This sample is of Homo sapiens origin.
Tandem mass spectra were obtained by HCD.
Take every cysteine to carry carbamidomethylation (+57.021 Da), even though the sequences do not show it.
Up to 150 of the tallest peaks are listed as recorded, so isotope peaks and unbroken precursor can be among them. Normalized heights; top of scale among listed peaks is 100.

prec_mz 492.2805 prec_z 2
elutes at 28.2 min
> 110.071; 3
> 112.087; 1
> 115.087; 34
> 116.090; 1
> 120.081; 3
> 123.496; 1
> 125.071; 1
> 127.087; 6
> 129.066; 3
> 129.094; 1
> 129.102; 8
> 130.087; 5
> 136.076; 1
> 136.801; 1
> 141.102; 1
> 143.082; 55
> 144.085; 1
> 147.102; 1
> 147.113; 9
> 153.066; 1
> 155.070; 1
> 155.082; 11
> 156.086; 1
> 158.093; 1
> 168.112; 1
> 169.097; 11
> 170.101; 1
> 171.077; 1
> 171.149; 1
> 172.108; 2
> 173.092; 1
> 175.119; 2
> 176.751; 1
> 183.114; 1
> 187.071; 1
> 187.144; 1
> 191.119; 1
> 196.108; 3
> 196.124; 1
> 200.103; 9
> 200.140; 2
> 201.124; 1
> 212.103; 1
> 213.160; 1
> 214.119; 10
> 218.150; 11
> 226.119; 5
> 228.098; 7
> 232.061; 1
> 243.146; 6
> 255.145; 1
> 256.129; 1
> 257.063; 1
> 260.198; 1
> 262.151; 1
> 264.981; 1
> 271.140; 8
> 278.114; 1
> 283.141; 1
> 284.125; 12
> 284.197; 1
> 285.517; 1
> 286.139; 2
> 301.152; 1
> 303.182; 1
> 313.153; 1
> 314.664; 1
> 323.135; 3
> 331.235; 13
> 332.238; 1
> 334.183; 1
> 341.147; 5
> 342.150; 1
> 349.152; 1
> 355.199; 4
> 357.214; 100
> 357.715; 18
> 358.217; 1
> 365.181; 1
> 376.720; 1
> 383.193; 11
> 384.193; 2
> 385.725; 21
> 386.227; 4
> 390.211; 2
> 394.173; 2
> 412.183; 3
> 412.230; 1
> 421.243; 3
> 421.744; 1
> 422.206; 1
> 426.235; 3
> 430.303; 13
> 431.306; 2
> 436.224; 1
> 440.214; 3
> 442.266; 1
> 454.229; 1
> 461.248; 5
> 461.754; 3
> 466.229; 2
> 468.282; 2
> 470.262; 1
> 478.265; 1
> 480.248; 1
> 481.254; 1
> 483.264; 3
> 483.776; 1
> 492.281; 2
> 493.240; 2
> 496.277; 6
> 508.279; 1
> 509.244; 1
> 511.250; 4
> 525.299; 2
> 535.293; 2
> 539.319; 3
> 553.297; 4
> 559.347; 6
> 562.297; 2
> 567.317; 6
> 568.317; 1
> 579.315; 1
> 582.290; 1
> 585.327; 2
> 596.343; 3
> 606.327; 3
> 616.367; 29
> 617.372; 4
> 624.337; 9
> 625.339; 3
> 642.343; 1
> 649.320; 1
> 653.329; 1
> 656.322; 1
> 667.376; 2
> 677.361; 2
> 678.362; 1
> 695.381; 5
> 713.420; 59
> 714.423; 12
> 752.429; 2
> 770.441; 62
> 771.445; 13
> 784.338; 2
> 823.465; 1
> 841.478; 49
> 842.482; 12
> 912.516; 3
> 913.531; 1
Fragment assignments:
147.113,y1 +K
218.150,y2 +A
331.235,y3 +L
430.303,y4 +V
559.347,y5 +E
616.367,y6 +G
713.420,y7 +P
357.214,y7++
770.441,y8 +G
385.725,y8++
841.478,y9 +A
421.243,y9++
912.516,y10 +A
143.082,b2 +AA
214.119,b3 +A
271.140,b4 +G
653.329,b8
129.102,y1-H2O
130.087,y1-NH3
200.140,y2-H2O
201.124,y2-NH3
752.429,y8-H2O
376.720,y8-H2O++
823.465,y9-H2O
125.071,b2-H2O
196.108,b3-H2O
115.087,a2
243.146,a4
492.281,precursor++
127.087,internal GP-CO
129.066,internal AG
155.082,internal GP
187.071,internal GE
200.103,internal AAG
212.103,internal GPG
213.160,internal VL
226.119,internal AGP
283.141,internal AGPG
284.125,internal PGE
284.197,internal VLA
286.139,internal GEV
341.147,internal GPGE
383.193,internal PGEV
496.277,internal PGEVL
567.317,internal PGEVLA
116.090,a2 M+1
144.085,b2 M+1
156.086,internal GP M+1
332.238,y3 M+1
342.150,internal GPGE M+1
357.715,y7++ M+1
358.217,y7++ M+2
384.193,internal PGEV M+1
386.227,y8++ M+1
421.744,y9++ M+1
431.306,y4 M+1
568.317,internal PGEVLA M+1
617.372,y6 M+1
714.423,y7 M+1
771.445,y8 M+1
842.482,y9 M+1
Possible identities:
* AAAGPGEVLAK (confident, 99%)
PTMs: none; Theoretical neutral mass: 982.5447 Da; Share of listed intensity explained: 82%; Cleavages seen: 10 of 10; Species: Homo sapiens; Observed mass: 982.546 Da; Residues the ladder does not order: none